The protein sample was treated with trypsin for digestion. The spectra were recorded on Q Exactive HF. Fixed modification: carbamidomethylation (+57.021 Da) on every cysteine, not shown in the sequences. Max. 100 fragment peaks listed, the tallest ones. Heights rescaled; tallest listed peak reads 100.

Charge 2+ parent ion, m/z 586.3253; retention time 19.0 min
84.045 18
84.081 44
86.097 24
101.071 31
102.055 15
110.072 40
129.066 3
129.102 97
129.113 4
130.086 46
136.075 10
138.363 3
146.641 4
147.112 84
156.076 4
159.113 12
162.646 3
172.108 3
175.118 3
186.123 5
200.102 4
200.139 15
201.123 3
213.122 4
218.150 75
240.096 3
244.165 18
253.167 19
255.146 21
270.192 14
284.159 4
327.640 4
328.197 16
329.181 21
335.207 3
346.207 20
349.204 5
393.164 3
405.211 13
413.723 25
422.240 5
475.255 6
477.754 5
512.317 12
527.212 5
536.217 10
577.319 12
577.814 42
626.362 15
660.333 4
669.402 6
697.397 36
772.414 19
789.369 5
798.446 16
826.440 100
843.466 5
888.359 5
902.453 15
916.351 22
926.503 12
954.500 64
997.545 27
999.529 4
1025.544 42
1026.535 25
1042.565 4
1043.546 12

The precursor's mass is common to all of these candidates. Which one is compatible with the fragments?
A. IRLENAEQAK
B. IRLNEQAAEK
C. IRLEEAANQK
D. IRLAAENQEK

A. Ion matches (b and y): 17 for A, 6 for B, 7 for C and 5 for D.

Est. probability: 0.99
Peak identities: 84.05 = E-H2O immonium; 84.08 = K-NH3 immonium; 86.10 = L/I immonium; 101.07 = Q immonium; 102.06 = E immonium; 129.10 = y1-H2O; 129.11 = R immonium; 130.09 = y1-NH3; 147.11 = y1; 172.11 = internal QA-CO; 200.10 = internal QA; 200.14 = y2-H2O; 201.12 = y2-NH3; 218.15 = y2; 253.17 = b2-NH3; 270.19 = b2; 328.20 = y3-H2O; 329.18 = y3-NH3; 346.21 = y3; 349.20 = b6++; 405.21 = b7-NH3++; 413.72 = b7++; 475.26 = y4; 477.75 = b8++; 512.32 = b4; 577.32 = parent-H2O++; 577.81 = parent-NH3++; 626.36 = b5; 660.33 = y6; 669.40 = a6; 697.40 = b6; 789.37 = y7; 798.45 = a7; 826.44 = b7; 902.45 = y8; 926.50 = a8; 954.50 = b8; 997.55 = a9; 1025.54 = b9